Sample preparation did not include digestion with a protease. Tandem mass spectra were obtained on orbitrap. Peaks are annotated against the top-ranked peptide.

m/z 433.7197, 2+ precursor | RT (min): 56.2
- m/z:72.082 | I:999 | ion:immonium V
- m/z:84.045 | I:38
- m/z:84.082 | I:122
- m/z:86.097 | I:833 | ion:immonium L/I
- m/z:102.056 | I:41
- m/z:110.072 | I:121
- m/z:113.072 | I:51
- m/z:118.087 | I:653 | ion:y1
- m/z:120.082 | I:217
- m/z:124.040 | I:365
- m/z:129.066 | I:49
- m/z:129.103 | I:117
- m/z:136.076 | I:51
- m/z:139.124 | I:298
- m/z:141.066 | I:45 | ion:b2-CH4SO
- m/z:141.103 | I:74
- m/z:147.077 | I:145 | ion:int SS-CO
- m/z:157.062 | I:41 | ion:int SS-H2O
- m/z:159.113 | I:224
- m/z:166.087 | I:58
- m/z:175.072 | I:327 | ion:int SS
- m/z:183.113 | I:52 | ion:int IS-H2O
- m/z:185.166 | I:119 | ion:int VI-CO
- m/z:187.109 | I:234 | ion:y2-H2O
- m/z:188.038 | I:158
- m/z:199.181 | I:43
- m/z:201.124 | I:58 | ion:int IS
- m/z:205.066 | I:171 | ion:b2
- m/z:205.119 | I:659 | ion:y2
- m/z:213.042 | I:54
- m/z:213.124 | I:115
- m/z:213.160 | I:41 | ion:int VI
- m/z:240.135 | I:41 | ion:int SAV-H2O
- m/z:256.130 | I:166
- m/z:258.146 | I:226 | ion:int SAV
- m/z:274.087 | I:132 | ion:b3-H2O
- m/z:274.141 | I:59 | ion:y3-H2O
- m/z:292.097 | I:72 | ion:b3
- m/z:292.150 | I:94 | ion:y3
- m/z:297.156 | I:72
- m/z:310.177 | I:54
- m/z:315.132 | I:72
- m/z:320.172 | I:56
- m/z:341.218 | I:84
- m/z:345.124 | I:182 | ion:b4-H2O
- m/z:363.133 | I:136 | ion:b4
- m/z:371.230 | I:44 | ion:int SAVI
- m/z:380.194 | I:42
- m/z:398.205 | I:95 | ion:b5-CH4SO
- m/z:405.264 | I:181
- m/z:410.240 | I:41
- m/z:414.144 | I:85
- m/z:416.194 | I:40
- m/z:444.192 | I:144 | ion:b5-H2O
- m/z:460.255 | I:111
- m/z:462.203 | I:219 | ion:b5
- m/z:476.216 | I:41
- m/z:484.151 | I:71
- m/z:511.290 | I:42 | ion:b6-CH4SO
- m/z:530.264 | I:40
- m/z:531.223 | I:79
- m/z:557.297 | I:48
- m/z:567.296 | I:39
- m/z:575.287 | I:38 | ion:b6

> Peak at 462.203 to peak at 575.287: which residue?
It works out to 113.084, which fits leucine or isoleucine (L/I) (residue mass 113.084).

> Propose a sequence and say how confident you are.
GM[+15.9949]SAVISSV (0.99)

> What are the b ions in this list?
b2, b3, b4, b5 and b6.

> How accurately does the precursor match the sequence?
With a calculated m/z of 433.7180, the error comes to +3.8 ppm.

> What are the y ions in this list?
y1, y2 and y3.

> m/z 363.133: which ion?
m/z 363.133, ion b4, the first 4 residues (GMSA), charge 1+.